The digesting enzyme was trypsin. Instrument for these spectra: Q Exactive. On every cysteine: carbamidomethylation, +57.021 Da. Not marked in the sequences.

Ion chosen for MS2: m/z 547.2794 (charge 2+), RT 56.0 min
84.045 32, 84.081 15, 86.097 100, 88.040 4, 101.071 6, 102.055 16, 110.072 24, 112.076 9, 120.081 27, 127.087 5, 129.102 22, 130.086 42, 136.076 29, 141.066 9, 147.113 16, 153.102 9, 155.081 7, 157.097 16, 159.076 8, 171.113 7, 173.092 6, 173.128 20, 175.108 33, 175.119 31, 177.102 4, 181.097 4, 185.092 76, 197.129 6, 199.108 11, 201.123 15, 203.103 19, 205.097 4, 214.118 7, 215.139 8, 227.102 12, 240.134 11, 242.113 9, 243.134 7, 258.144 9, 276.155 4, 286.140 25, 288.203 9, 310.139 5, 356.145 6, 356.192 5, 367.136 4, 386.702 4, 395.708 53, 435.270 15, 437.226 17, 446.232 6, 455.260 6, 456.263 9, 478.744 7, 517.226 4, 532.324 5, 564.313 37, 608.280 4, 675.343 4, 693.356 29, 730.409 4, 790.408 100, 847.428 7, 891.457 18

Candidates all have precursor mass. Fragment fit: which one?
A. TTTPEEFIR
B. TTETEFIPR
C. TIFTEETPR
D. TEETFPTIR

A, i.e. TTTPEEFIR.

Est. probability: 0.99
Peak labels: 175.119 = y1 | 288.203 = y2 | 435.270 = y3 | 564.313 = y4 | 693.356 = y5 | 790.408 = y6 | 395.708 = y6++ | 891.457 = y7 | 446.232 = y7++ | 203.103 = b2 | 675.343 = y5-H2O | 386.702 = y6-H2O++ | 437.226 = y7-H2O++ | 185.092 = b2-H2O | 286.140 = b3-H2O | 175.108 = a2 | 276.155 = a3 | 171.113 = internal TP-CO | 181.097 = internal TP-H2O | 199.108 = internal TP | 227.102 = internal PE | 356.145 = internal PEE | 84.045 = E-H2O immonium | 86.097 = L/I immonium | 102.055 = E immonium | 120.081 = F immonium